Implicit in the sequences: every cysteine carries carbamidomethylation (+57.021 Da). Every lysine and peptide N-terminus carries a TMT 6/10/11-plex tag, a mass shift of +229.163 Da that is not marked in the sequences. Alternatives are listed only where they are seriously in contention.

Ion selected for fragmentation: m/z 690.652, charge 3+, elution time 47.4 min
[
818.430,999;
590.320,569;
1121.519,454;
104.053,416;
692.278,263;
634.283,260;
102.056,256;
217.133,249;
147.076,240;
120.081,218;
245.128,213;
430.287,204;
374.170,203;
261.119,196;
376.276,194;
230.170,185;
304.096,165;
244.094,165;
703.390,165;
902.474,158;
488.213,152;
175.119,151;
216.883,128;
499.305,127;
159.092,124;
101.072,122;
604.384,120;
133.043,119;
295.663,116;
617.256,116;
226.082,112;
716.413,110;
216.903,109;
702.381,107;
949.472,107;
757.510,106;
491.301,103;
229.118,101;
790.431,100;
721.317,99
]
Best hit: TVCVEMGDVESPFENQ
ID confidence: 0.99
Intensity explained: 73% | Cleavages seen: 9 of 15 | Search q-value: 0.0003 | Neutral mass: 2068.934 Da | Order not fixed by the main ion series: T1-V2, V4-E5, G7-D8, V9-E10, P12-E14
Matched peaks: 101.072: imm(Q); 102.056: imm(E); 104.053: imm(M); 120.081: imm(F); 133.043: imm(C(cam)); 147.076: y1; 217.133: int PF-CO; 229.118: int VE; 230.170: intact tag; 244.094: y2-NH3; 245.128: int PF; 261.119: y2; 304.096: int MGD; 374.170: int PFE; 430.287: b2; 488.213: int PFEN; 590.320: b3; 617.256: y5-NH3; 634.283: y5; 721.317: y6; 790.431: a5; 818.430: b5; 949.472: b6; 1121.519: b8

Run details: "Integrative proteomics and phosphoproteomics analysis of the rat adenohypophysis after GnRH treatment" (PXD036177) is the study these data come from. Sample organism: Rattus norvegicus. Experimental condition: material: adenohypophysis; multiplexed conditions: negative control and GnRH (gonadorelin) treated. Digested with trypsin. Note that the data were acquired on Q Exactive HF with HCD fragmentation.